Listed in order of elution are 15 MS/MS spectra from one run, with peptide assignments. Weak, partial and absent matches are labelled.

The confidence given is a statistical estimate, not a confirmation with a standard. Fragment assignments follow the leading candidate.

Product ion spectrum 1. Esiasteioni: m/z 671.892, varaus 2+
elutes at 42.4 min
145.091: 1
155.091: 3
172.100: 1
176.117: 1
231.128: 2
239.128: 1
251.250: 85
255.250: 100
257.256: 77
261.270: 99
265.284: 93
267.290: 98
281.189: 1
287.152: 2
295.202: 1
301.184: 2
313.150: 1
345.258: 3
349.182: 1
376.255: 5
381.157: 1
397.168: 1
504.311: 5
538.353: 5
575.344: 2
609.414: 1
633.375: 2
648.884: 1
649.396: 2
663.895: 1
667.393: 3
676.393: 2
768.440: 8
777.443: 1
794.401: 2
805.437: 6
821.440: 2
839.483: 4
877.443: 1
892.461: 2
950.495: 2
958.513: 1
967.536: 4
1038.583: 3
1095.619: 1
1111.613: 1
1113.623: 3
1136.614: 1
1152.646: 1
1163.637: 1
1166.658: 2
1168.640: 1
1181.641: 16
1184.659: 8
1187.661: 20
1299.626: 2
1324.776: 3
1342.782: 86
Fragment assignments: y2 +SK[+304.2071] at 538.353, y3 +E at 667.393, y4 +T at 768.440, y5 +A at 839.483, y6 +Q at 967.536, b1 +[+304.2071]-A at 376.255, b2 +Q at 504.311, b3 +A at 575.344, b4 +T at 676.393, b5 +E at 805.437, b6 +S at 892.461, y3-H2O at 649.396, y6-NH3 at 950.495, a5 at 777.443, prec at 1342.782
Peptide: [+304.2071]-AQATESK[+304.2071]
Reliability: 90%
Other possibilities: none found
Mods: a TMTpro tag on the N-terminus and a TMTpro tag on K7
Species: Cricetulus griseus
Measured neutral mass: 1341.769 Da

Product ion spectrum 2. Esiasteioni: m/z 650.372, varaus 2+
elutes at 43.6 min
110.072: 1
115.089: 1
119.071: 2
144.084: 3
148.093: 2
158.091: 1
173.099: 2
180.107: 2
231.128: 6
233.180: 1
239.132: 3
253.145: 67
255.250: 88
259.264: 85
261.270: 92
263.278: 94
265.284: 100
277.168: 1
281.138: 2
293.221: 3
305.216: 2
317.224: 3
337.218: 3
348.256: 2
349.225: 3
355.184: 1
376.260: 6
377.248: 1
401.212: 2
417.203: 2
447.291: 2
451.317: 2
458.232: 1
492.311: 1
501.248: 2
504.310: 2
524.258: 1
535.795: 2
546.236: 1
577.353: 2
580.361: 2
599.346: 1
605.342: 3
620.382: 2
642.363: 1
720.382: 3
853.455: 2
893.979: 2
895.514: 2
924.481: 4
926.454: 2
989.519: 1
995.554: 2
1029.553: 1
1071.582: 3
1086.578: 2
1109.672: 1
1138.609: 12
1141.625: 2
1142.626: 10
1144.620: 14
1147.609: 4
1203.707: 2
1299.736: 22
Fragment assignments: y1 +K[+304.2071] at 451.317, y2 +E at 580.361, y5 +GTD at 853.455, y6 +A at 924.481, b2 +[+304.2071]-AA at 447.291, b3 +G at 504.310, b5 +TD at 720.382, a1 at 348.256, prec at 1299.736, whole tag at 305.216
Peptide: [+304.2071]-AAGTDEK[+304.2071]
Reliability: 90%
Other possibilities: none found
Mods: a TMTpro tag on the N-terminus and a TMTpro tag on K7
Species: Cricetulus griseus
Measured neutral mass: 1298.729 Da

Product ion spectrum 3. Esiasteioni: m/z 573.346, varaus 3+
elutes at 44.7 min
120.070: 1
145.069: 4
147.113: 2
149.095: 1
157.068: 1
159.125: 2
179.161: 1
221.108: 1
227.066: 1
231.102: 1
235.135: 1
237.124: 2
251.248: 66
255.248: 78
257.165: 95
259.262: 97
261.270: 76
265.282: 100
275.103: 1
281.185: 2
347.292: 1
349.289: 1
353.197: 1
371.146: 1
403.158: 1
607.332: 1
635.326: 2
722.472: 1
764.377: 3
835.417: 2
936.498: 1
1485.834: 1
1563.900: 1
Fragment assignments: b3 +[+304.2071]-SNE at 635.326, b4 +E at 764.377, b5 +A at 835.417, a3 at 607.332
Peptide: [+304.2071]-SNEEAK[+304.2071]K[+304.2071]
Reliability: 90%
Other possibilities: none found
Mods: a TMTpro tag on the N-terminus, a TMTpro tag on K6 and a TMTpro tag on K7
Measured neutral mass: 1717.016 Da

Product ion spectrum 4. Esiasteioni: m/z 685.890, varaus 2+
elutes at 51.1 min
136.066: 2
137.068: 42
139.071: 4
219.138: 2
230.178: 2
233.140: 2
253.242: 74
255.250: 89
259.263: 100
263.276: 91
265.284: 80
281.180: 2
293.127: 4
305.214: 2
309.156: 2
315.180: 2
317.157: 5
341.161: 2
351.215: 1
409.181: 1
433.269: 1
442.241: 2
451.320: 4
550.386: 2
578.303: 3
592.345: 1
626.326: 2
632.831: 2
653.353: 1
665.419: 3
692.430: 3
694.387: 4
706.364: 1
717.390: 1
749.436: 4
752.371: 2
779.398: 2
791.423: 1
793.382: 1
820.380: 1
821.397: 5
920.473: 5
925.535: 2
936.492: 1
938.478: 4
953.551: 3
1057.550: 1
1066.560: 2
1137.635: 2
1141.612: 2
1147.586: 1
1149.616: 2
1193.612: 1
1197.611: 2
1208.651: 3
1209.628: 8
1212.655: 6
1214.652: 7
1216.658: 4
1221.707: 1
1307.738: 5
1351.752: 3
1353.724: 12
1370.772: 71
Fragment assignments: y1 +K[+304.2071] at 451.320, y2 +V at 550.386, y3 +D at 665.419, b1 +[+304.2071]-Q at 433.269, b4 +SAD at 706.364, b5 +D at 821.397, b6 +V at 920.473, prec at 1370.772, whole tag at 305.214
Peptide: [+304.2071]-QSADDVK[+304.2071]
Reliability: 85%
Other possibilities: none found
Mods: a TMTpro tag on the N-terminus and a TMTpro tag on K7
Measured neutral mass: 1369.765 Da

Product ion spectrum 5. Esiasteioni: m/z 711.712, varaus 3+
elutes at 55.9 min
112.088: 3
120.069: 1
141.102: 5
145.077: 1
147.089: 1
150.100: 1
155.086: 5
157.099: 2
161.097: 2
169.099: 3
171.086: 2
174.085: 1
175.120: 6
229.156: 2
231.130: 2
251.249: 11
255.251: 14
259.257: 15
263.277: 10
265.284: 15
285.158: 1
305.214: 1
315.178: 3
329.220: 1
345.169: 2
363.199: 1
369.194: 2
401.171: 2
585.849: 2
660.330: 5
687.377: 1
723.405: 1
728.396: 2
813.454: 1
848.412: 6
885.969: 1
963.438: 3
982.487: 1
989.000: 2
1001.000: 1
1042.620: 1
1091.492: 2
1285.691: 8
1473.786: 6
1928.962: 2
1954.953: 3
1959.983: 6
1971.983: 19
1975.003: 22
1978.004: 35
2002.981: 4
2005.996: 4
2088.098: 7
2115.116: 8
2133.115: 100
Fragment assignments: y1 +R at 175.120, y3 +TS at 363.199, y6 +PAE at 660.330, y8 +ST at 848.412, y9 +D at 963.438, y10 +Q at 1091.492, b8^2+ at 585.849, b11 +DST at 1473.786, b14^2+ +PAE at 885.969, b5-NH3 at 813.454, b11-H2O^2+ at 728.396, prec at 2133.115, Imm-R-NH3 at 112.088, whole tag at 305.214
Peptide: [+304.2071]-QRPGSLVQDSTPAETSR
Reliability: 90%
Other possibilities: none found
Mods: a TMTpro tag on the N-terminus
Species: Cricetulus griseus
Measured neutral mass: 2132.114 Da

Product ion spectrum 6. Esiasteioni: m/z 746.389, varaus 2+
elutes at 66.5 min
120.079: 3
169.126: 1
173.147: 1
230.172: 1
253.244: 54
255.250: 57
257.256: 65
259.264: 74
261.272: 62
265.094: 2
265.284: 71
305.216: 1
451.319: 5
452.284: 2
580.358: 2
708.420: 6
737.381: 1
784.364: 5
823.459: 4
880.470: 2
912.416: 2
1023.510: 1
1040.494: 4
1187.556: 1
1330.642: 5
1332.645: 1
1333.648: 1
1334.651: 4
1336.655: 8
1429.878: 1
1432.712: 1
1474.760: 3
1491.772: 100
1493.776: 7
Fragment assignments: y1 +K[+304.2071] at 451.319, y2 +E at 580.358, y3 +Q at 708.420, y4 +D at 823.459, y5 +G at 880.470, y6 +C[+57.0215] at 1040.494, b1 +[+304.2071]-F at 452.284, b4 +C[+57.0215]GD at 784.364, b5 +Q at 912.416, prec-H2O^2+ at 737.381, prec at 1491.772, Imm-F at 120.079, whole tag at 305.216
Peptide: [+304.2071]-FC[+57.0215]GDQEK[+304.2071]
Reliability: 90%
Other possibilities: none found
Mods: a TMTpro tag on the N-terminus, carbamidomethylation on C2 and a TMTpro tag on K7
Measured neutral mass: 1490.763 Da

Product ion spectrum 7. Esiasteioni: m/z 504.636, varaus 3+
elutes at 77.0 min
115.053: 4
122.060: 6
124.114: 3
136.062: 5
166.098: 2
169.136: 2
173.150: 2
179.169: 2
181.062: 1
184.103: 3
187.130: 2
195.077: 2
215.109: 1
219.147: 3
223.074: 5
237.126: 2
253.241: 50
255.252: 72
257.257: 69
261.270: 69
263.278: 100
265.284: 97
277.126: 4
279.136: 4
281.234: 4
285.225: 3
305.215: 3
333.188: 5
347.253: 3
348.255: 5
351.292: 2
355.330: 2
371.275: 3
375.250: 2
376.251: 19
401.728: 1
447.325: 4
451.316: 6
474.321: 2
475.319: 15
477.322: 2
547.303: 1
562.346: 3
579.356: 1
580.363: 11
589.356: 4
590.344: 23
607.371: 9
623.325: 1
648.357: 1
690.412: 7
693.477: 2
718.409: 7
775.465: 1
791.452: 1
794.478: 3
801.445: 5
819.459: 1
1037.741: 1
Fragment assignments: y1 +K[+304.2071] at 451.316, y2 +E at 580.363, b1 +[+304.2071]-A at 376.251, b2 +V at 475.319, b3 +D at 590.344, b4 +Q at 718.409, b5 +T at 819.459, b5-H2O at 801.445, a1 at 348.255, a2 at 447.325, a3 at 562.346, a4 at 690.412, a5 at 791.452, whole tag at 305.215
Peptide: [+304.2071]-AVDQTIEK[+304.2071]
Reliability: 90%
Other possibilities: none found
Mods: a TMTpro tag on the N-terminus and a TMTpro tag on K8
Species: Cricetulus griseus
Measured neutral mass: 1510.886 Da

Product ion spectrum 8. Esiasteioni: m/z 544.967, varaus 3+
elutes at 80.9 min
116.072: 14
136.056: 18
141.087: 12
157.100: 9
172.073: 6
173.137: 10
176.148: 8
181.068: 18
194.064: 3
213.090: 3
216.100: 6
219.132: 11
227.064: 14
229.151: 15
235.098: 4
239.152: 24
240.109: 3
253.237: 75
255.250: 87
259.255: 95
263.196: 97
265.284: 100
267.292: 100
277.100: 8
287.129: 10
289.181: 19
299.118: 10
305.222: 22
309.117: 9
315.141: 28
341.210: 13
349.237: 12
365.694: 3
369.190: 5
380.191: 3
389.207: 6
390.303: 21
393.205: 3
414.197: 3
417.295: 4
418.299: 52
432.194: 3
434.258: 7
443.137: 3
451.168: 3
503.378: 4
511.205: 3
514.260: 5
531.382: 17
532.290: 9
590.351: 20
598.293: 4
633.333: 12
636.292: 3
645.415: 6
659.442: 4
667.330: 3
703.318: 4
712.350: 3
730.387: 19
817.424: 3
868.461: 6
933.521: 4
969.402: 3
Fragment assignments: y5 at 532.290, y6 +T at 633.333, y7 +P at 730.387, y7^2+ at 365.694, b1 +[+304.2071]-I at 418.299, b2 +L at 531.382, b3 +Q at 659.442, a1 at 390.303
Peptide: [+304.2071]-ILQEDPTNTAAR
Reliability: 90%
Other possibilities: none found
Mods: a TMTpro tag on the N-terminus
Measured neutral mass: 1631.879 Da

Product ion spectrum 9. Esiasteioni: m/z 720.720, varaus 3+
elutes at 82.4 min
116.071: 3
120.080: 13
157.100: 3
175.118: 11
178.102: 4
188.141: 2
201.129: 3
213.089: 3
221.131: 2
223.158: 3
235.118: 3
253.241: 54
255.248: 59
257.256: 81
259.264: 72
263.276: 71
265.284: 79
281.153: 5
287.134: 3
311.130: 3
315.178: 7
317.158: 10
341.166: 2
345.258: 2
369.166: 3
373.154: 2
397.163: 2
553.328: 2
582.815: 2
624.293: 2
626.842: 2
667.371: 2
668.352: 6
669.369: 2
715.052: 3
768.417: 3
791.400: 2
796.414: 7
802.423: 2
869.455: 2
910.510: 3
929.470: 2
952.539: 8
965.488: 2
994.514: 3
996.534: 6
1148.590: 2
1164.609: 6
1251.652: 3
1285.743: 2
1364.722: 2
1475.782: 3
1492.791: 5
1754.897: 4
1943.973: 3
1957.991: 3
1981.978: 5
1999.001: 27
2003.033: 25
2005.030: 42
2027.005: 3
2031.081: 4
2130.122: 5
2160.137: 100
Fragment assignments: y1 +R at 175.118, y5 at 952.539, y7 +PD at 1164.609, y7^2+ at 582.815, y8 +S at 1251.652, y9 +L at 1364.722, y10 +Q at 1492.791, y12 +FD at 1754.897, b2 +[+304.2071]-TF at 553.328, b3 +D at 668.352, b4 +Q at 796.414, b6 +LS at 996.534, y2-NH3 at 287.134, y10-NH3 at 1475.782, a4 at 768.417, prec-NH3^3+ at 715.052, prec at 2160.137, Imm-F at 120.080
Peptide: [+304.2071]-TFDQLSPDESK[+304.2071]ER
Reliability: 90%
Other possibilities: none found
Mods: a TMTpro tag on the N-terminus and a TMTpro tag on K11
Species: Cricetulus griseus
Measured neutral mass: 2159.138 Da

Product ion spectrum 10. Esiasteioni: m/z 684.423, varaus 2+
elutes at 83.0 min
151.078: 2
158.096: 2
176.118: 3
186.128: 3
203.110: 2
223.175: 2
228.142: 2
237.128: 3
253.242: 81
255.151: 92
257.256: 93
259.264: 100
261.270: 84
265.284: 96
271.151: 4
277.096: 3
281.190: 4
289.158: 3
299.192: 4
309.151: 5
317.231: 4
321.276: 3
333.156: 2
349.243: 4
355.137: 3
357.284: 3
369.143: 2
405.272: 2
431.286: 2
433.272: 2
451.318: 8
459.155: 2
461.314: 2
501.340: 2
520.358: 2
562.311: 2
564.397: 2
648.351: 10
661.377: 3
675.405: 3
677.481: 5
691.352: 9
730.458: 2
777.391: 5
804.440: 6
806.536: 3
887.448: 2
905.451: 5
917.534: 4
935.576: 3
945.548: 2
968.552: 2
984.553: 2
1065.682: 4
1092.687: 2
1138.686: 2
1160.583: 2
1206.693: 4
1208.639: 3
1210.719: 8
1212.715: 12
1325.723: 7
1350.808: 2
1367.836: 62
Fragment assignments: y1 +K[+304.2071] at 451.318, y2 +L at 564.397, y3 +L at 677.481, y4 +E at 806.536, y5 +E at 935.576, b2 +[+304.2071]-AG at 433.272, b3 +E at 562.311, b4 +E at 691.352, b5 +L at 804.440, b6 +L at 917.534, a2 at 405.272, prec-H2O^2+ at 675.405, prec at 1367.836
Peptide: [+304.2071]-AGEELLK[+304.2071]
Reliability: 90%
Other possibilities: none found
Mods: a TMTpro tag on the N-terminus and a TMTpro tag on K7
Species: Cricetulus griseus
Measured neutral mass: 1366.831 Da

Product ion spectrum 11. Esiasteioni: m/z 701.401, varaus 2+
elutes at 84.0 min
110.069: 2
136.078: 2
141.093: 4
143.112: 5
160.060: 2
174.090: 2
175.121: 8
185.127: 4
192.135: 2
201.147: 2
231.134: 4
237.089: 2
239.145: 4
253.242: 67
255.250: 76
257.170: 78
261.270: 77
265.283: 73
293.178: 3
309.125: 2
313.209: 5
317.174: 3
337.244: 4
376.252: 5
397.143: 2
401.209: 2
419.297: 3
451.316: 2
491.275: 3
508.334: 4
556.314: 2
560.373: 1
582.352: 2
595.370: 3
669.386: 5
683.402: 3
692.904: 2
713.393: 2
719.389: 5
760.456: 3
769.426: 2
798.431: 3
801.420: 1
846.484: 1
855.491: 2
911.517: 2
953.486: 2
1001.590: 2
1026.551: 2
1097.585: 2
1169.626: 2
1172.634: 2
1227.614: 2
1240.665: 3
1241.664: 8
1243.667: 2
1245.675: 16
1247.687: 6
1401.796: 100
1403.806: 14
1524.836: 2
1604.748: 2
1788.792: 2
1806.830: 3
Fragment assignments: y1 +K[+304.2071] at 451.316, y2 +M at 582.352, y3 +T at 683.402, y4 +D at 798.431, y5 +L at 911.517, y6 +D at 1026.551, b1 +[+304.2071]-A at 376.252, b2 +D at 491.275, b4 +LD at 719.389
Peptide: [+304.2071]-ADLDTMK[+304.2071]
Reliability: 85%
Other possibilities: none found
Mods: a TMTpro tag on the N-terminus and a TMTpro tag on K7
Measured neutral mass: 1400.787 Da

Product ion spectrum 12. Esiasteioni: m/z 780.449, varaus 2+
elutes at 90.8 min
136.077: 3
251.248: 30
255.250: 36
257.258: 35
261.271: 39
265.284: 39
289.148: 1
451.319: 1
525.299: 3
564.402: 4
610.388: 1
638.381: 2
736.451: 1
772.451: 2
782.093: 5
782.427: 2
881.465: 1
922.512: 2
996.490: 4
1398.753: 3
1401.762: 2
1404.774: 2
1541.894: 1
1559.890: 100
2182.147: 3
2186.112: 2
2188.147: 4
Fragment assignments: y1 +K[+304.2071] at 451.319, y2 +I at 564.402, y4 +GD at 736.451, y6 +GE at 922.512, b2 +[+304.2071]-GY at 525.299, b3 +I at 638.381, b6 +GEG at 881.465, b7 +D at 996.490, a3 at 610.388, prec at 1559.890, Imm-Y at 136.077
Peptide: [+304.2071]-GYIGEGDIK[+304.2071]
Reliability: 90%
Other possibilities: none found
Mods: a TMTpro tag on the N-terminus and a TMTpro tag on K9
Measured neutral mass: 1558.883 Da

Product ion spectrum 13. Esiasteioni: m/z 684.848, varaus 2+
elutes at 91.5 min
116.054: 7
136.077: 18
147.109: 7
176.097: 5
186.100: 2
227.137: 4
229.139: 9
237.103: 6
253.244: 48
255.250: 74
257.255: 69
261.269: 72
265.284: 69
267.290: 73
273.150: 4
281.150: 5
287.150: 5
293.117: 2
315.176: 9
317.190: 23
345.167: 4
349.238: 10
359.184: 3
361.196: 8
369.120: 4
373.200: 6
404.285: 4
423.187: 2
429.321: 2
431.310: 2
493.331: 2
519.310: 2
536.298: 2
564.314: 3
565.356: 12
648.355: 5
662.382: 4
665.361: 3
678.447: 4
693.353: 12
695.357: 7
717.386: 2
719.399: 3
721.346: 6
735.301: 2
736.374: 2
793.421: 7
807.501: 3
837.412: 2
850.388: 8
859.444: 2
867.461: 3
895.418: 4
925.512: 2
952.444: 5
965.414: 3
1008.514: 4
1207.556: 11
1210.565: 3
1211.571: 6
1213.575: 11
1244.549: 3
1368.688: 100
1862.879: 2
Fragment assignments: y2 +WR at 361.196, y5 +SC[+57.0215]I at 721.346, y6 +E at 850.388, y7 +D at 965.414, b1 +[+304.2071]-V at 404.285, b2 +D at 519.310, b3 +E at 648.355, b5 +SC[+57.0215] at 895.418, prec at 1368.688
Peptide: [+304.2071]-VDESC[+57.0215]IWR
Reliability: 90%
Other possibilities: none found
Mods: a TMTpro tag on the N-terminus and carbamidomethylation on C5
Measured neutral mass: 1367.681 Da

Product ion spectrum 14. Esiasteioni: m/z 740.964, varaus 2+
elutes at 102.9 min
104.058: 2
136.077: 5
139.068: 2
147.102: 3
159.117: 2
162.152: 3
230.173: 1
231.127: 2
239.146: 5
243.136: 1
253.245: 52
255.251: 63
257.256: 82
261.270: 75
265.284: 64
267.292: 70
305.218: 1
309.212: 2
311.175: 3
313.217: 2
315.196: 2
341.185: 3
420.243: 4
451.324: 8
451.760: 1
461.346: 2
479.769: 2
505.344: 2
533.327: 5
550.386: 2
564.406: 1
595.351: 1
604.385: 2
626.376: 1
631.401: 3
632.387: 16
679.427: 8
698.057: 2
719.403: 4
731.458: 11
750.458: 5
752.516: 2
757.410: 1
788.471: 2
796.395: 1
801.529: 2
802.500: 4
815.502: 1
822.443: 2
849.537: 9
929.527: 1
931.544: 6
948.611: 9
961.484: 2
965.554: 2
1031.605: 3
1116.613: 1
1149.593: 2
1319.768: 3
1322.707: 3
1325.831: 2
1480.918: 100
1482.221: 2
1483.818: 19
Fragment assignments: y1 +K[+304.2071] at 451.324, y2 +V at 550.386, y3 +E at 679.427, y4 +A at 750.458, y5 +V at 849.537, y6 +V at 948.611, b1 +[+304.2071]-D at 420.243, b2 +I at 533.327, b3 +V at 632.387, b4 +V at 731.458, b5 +A at 802.500, b6 +E at 931.544, prec at 1480.918
Peptide: [+304.2071]-DIVVAEVK[+304.2071]
Reliability: 90%
Other possibilities: none found
Mods: a TMTpro tag on the N-terminus and a TMTpro tag on K8
Measured neutral mass: 1479.913 Da

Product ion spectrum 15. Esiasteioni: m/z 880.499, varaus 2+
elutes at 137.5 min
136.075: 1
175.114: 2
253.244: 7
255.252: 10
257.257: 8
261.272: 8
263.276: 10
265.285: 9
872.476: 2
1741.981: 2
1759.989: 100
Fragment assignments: b5-NH3 at 872.476, prec at 1759.989
Peptide: [+304.2071]-VDQEIVNIIQER
Reliability: 60%
Other possibilities: none found
Measured neutral mass: 1758.983 Da

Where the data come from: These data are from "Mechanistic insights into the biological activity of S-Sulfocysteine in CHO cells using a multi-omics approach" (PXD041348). The specimen is from Cricetulus griseus. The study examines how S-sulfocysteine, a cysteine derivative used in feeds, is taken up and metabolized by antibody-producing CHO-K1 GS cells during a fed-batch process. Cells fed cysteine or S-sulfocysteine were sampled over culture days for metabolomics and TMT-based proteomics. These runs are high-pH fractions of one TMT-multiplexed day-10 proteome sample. Experimental condition: run type: fraction series; strain: CHO-K1 GS; material: cells; extract: tryptic peptides, high pH reversed-phase fraction; fraction: fraction 2. Protein digestion was performed with trypsin. Mass spectrometer: timsTOF Pro.